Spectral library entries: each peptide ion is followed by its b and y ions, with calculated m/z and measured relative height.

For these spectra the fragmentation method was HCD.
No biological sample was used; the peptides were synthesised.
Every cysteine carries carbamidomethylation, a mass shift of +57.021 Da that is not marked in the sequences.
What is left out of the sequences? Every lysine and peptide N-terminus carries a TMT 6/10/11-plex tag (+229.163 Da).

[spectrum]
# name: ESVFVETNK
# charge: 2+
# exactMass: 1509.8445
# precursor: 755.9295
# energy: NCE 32
(359.213 | 88) = b1
(376.276 | 62) = y1
(446.245 | 73) = b2
(490.319 | 41) = y2
(545.313 | 100) = b3
(591.366 | 76) = y3
(692.382 | 93) = b4
(720.409 | 91) = y4
(791.450 | 73) = b5
(819.477 | 65) = y5
(920.493 | 57) = b6
(966.546 | 95) = y6
(1021.540 | 20) = b7
(1065.614 | 26) = y7
(1135.583 | 20) = b8
(1152.646 | 49) = y8

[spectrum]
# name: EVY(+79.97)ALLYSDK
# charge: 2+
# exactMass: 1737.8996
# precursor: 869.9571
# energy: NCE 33
(359.213 | 51) = b1
(376.276 | 100) = y1
(458.281 | 28) = b2
(491.303 | 15) = y2
(578.335 | 36) = y3
(701.311 | 16) = b3
(741.398 | 41) = y4
(772.348 | 22) = b4
(854.482 | 29) = y5
(885.432 | 36) = b5
(967.566 | 11) = y6
(998.516 | 29) = b6
(1038.603 | 10) = y7
(1161.579 | 12) = b7
(1248.611 | 1) = b8
(1281.633 | 10) = y8
(1363.638 | 21) = b9
(1380.701 | 13) = y9

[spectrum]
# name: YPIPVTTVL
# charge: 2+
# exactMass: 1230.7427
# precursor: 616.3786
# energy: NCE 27
(231.170 | 17) = y2
(393.234 | 4) = b1
(603.370 | 100) = b3
(629.387 | 6) = y6
(799.492 | 47) = b5
(900.539 | 21) = b6
(1001.587 | 21) = b7
(1100.655 | 4) = b8

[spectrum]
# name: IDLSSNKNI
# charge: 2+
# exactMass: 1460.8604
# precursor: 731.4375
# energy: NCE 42
(343.254 | 31) = b1
(458.281 | 100) = b2
(571.365 | 18) = b3
(603.403 | 12) = y3
(608.869 | 6) = b7^2+
(658.397 | 16) = b4
(665.890 | 7) = b8^2+
(745.429 | 8) = b5
(804.478 | 9) = y5
(859.472 | 9) = b6
(891.510 | 15) = y6
(1004.594 | 10) = y7
(1119.621 | 10) = y8